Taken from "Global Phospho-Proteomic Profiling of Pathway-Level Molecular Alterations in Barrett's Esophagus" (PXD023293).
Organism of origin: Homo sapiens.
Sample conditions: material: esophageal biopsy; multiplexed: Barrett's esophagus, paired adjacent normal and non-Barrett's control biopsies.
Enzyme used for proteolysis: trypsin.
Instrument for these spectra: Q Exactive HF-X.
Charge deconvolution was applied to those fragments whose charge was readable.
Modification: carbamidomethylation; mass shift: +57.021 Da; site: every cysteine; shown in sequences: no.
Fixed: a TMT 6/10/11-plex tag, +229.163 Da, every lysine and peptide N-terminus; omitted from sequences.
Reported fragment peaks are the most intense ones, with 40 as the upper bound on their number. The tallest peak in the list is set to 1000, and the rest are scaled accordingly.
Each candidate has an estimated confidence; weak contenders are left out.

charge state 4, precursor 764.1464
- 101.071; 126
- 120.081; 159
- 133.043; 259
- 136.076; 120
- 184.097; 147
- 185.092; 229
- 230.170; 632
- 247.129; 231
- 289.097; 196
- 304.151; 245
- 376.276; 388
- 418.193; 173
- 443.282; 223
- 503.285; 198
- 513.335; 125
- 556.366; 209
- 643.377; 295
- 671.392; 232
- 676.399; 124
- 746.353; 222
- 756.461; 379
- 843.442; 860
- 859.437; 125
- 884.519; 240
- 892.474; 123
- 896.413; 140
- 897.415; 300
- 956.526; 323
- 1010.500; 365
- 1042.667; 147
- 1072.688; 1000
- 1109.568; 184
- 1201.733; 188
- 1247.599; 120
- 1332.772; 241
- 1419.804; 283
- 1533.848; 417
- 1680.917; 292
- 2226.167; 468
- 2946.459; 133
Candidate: NVIDGDLCEQFNSMEPNKQK
Assignment confidence: secure, 99%
Backbone bonds with an ion: 12 of 19 | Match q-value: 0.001 | Source protein: Splicing factor 3B subunit 3 (SF3B3, Q15393) | Taxon: Homo sapiens | Measured neutral mass: 3052.556 Da | Residues the ladder does not order: N1-V2, G5-D6, C8-Q10, P16-Q19
Peak assignments: {"101.071": "Imm-Q", "120.081": "Imm-F", "133.043": "Imm-C(cam)", "230.170": "tag ion", "376.276": "y1", "443.282": "b2", "556.366": "b3", "671.392": "b4", "843.442": "b6", "956.526": "b7", "1072.688": "y5", "1201.733": "y6", "1332.772": "y7", "1419.804": "y8", "1533.848": "y9", "1680.917": "y10"}